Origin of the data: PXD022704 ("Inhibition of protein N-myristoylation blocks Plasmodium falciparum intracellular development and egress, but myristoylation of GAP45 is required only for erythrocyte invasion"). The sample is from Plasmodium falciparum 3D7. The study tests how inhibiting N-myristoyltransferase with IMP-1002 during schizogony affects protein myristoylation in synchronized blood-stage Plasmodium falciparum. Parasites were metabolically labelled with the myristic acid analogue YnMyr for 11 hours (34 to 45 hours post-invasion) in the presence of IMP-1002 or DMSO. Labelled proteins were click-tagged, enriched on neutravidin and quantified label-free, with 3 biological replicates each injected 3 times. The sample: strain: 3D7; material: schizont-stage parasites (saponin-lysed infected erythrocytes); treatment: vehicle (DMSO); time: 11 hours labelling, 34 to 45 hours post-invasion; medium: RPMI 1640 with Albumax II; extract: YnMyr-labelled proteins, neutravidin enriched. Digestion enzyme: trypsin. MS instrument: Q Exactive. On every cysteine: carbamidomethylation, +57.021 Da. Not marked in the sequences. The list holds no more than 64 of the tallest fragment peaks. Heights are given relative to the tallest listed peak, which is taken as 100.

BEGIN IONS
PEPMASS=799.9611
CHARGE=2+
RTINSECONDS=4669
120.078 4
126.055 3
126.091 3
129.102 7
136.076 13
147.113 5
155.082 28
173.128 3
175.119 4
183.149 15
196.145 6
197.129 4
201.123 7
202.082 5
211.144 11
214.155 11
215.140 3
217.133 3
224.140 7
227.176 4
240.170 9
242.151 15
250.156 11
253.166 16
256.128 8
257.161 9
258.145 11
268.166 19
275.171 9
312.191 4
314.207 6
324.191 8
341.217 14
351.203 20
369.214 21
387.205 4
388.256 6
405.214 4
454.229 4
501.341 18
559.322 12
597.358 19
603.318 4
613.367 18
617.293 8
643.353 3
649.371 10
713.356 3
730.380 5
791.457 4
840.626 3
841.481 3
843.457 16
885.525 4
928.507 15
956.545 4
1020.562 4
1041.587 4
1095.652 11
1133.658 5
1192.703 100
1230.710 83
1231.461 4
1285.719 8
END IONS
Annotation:
- y1, 147.113
- y2, 275.171
- y3, 388.256
- y4, 501.341
- y9, 1133.658
- y10, 1230.710
- b2, 155.082
- b3, 268.166
- b4, 369.214
- y1-H2O, 129.102
- y2-H2O, 257.161
- y2-NH3, 258.145
- b3-H2O, 250.156
- b4-H2O, 351.203
- a3, 240.170
- a4, 341.217
- int PLT, 312.191
- int PLNE, 454.229
- int PLNEY, 617.293
- int PLNEYI, 730.380
- imm. Y, 136.076
Putative IDs:
* GPLTPLNEYILIQK [99%]
Monoisotopic mass: 1597.9079 Da
Matched intensity: 43%
Backbone bonds with an ion: 8 of 13
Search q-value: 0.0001
Organism: Plasmodium falciparum
Precursor neutral mass: 1597.908 Da
Residues the ladder does not order: G1-P2, L6-I10
Further peaks fit a co-eluting peptide: SNNPFLSIDPIVER (2+), giving y1 175.119, b2 202.082, y5 613.367, y7 841.481, y8 928.507, y11 1285.719